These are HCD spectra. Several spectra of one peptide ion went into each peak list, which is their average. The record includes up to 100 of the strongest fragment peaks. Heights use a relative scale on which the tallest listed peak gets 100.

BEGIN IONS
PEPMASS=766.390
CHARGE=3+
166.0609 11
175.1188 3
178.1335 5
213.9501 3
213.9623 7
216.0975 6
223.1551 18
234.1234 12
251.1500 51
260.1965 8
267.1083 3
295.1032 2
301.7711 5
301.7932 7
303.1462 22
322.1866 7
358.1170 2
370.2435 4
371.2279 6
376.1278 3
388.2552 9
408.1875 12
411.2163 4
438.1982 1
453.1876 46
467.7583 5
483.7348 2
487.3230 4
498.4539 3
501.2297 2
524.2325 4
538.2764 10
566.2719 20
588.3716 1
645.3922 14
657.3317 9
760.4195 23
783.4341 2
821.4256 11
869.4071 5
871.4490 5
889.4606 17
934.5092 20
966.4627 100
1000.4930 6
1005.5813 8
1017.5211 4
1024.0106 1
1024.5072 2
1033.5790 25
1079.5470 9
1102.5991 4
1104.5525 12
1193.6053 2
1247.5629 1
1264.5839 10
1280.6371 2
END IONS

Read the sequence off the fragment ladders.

For the precursor at m/z 766.390 in charge state 3+, the neutral mass is 2296.148 Da.

For the y series, read from the C-terminus and start from water plus a proton (19.018):
y2 260.1965: +241.1787 = a gap that fits K + L/I (order open)
y3 388.2552: +128.0587 = Q
y4 487.3230: +99.0678 = V
y5 588.3716: +101.0486 = T
y6 645.3922: +57.0206 = G
y7 760.4195: +115.0273 = tentatively D
y8 889.4606: +129.0411 = E
y9 1017.5211: +128.0605 = Q
y10 1104.5525: +87.0314 = S
y? 1264.5839: +160.0314 = a gap that fits C + G (order open)
What is left from the last y ion to MH+: 1032.57 = an unread stretch

Reading from the N-terminal end, the b series starts at a proton (1.007):
b2 251.1500: +250.1427 = a gap that fits H + L/I (order open)
b3 322.1866: +71.0366 = A
b? 821.4256: +499.2390 = an unread stretch
b? 934.5092: +113.0836 = L/I
b? 1033.5790: +99.0698 = V
b? 1193.6053: +160.0263 = a gap that fits C + G (order open)
b? 1280.6371: +87.0318 = S

Partial sequence: <250.1427>A<499.2390>LV<160.0263>SQE<115.0273>GTVQ<241.1787>. I and L are not distinguished.

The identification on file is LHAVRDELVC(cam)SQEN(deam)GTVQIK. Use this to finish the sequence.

250.1427 = LH (calculated 250.143)
499.2390 = VRDE (calculated 499.239)
160.0263 = C(cam) (calculated 160.031)
115.0273 = N(deam) (calculated 115.027)
241.1787 = IK (calculated 241.179)
Total: 2296.148 Da calculated, 2296.148 Da from the precursor.

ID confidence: high
Fragment annotation: 251.1500 [b2], 1033.5790 [b9], 760.4195 [y7], 934.5092 [b8], 223.1551 [a2], 889.4606 [y8], 645.3922 [y6], 1104.5525 [y10], 821.4256 [b7], 1264.5839 [y11], 388.2552 [y3], 1005.5813 [a9], 260.1965 [y2], 322.1866 [b3], 371.2279 [y3-NH3], 216.0975 [internal-SQ], 1000.4930 [y9-NH3], 467.7583 [b8++], 871.4490 [y8-H2O], 411.2163 [b7++], 370.2435 [y3-H2O], 1017.5211 [y9], 487.3230 [y4], 376.1278 [internal-C(cam)SQ], 1280.6371 [b11], 1024.5072 [y18++ isotope], 1193.6053 [b10], 358.1170 [internal-C(cam)SQ-H2O], 1024.0106 [y18++], 588.3716 [y5], 1247.5629 [y11-NH3]